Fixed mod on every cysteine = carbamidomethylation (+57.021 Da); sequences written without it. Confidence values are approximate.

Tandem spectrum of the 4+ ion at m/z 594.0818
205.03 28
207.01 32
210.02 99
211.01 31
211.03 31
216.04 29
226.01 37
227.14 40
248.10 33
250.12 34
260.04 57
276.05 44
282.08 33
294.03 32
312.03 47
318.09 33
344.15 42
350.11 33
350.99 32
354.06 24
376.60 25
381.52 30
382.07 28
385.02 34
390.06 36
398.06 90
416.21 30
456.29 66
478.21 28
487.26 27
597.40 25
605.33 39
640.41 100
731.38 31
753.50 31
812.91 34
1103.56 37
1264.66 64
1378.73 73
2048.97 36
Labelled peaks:
y4	456.29
y6	640.41
y7	753.50
b11	1264.66
Top hit: (-17.03)-QKPPKDVPEVYPQMLALPIAR (60%)
Observed mass: 2372.298 Da

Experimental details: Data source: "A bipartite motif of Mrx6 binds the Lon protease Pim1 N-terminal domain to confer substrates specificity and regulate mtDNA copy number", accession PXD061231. The sample originates from Saccharomyces cerevisiae. Recorded for this sample: material: mitochondria. Enzyme used for proteolysis: trypsin. Instrument | impact II. Fragments with a clear isotope pattern were recalculated as singly charged ions.